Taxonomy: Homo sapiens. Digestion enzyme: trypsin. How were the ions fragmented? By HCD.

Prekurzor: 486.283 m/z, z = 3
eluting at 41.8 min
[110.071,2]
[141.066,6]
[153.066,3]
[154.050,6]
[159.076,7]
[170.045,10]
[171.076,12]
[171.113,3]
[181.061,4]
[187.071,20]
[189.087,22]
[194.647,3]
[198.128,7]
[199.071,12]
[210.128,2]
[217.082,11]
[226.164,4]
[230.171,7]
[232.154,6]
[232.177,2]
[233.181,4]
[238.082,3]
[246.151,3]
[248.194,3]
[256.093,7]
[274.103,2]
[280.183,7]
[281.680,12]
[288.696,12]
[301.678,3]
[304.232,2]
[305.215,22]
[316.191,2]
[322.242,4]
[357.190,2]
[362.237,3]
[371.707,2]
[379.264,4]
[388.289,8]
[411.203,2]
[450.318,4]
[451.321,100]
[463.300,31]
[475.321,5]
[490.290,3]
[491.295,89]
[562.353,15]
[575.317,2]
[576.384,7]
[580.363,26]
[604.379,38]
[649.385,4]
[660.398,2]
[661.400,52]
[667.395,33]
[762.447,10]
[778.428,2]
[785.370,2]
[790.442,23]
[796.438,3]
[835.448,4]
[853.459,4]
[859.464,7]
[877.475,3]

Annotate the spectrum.
| m/z | ion |
|---|---|
| 451.321 | y1+ +K(tmtpro) |
| 226.164 | y1++ |
| 580.363 | y2+ +E |
| 667.395 | y3+ +S |
| 796.438 | y4+ +E |
| 853.459 | y5+ +G |
| 491.295 | b1+ +(tmtpro)-W |
| 604.379 | b2+ +L |
| 661.400 | b3+ +G |
| 790.442 | b4+ +E |
| 877.475 | b5+ +S |
| 562.353 | y2-H2O+ |
| 281.680 | y2-H2O++ |
| 649.385 | y3-H2O+ |
| 778.428 | y4-H2O+ |
| 835.448 | y5-H2O+ |
| 859.464 | b5-H2O+ |
| 463.300 | a1+ |
| 576.384 | a2+ |
| 762.447 | a4+ |
| 159.076 | int. GE-CO |
| 171.113 | int. LG |
| 187.071 | int. GE |
| 189.087 | int. ES-CO |
| 199.071 | int. ES-H2O |
| 217.082 | int. ES |
| 256.093 | int. GES-H2O |
| 274.103 | int. GES |
| 305.215 | intact tag |

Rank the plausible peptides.
1. (tmtpro)-WLGESEK(tmtpro) | very high, 99%

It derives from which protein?
Vacuolar protein sorting-associated protein 4A (VPS4A, Q9UN37), residues 201 to 207; number of other genes with the same peptide: 1.

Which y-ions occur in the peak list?
y1, y2, y3, y4 and y5.